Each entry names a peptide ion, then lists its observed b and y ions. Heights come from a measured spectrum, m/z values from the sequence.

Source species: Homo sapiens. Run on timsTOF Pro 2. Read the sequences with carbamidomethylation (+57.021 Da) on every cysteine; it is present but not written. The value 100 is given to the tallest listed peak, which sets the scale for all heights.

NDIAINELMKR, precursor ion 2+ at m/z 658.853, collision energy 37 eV
230.08/30 <b2>, 343.16/24 <b3>, 414.20/38 <b4>, 434.25/17 <y3>, 547.34/20 <y4>
641.33/21 <b6>, 676.38/42 <y5>, 770.37/8 <b7>, 790.42/70 <y6>, 903.51/37 <y7>
974.55/100 <y8>, 1087.63/17 <y9>, 1202.66/14 <y10>

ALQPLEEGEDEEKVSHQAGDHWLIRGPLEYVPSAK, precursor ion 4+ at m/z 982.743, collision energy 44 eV
313.19/68 <b3>, 402.23/63 <y4>, 523.32/70 <b5>, 652.37/100 <b6>, 664.37/43 <y6>
781.41/58 <b7>, 838.43/27 <b8>, 883.49/86 <y15(2+)>, 960.45/73 <b17(2+)>, 1069.06/11 <y19(2+)>
1082.00/61 <b20(2+)>, 1137.59/20 <y20(2+)>, 1181.11/49 <y21(2+)>, 1243.56/82 <b22(2+)>

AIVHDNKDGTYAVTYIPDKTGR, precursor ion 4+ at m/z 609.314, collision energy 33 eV
232.14/37 <y2>, 333.19/42 <y3>, 337.19/30 <y6(2+)>, 393.73/16 <y7(2+)>, 461.28/22 <y4>
525.78/36 <y9(2+)>, 536.28/20 <b5>, 576.31/39 <y5>, 607.79/30 <b11(2+)>, 610.84/41 <y11(2+)>
643.31/35 <b12(2+)>, 650.33/27 <b6>, 673.36/100 <y6>, 692.85/23 <b13(2+)>, 742.89/8 <y13(2+)>
743.37/25 <b14(2+)>, 778.42/20 <b7>, 786.45/28 <y7>, 824.90/30 <b15(2+)>, 893.45/11 <b8>
949.51/14 <y8>, 987.48/19 <b18(2+)>, 1007.50/15 <y18(2+)>, 1050.56/4 <y9>, 1051.52/25 <b10>
1051.53/16 <b19(2+)>, 1214.58/39 <b11>, 1285.62/10 <b12>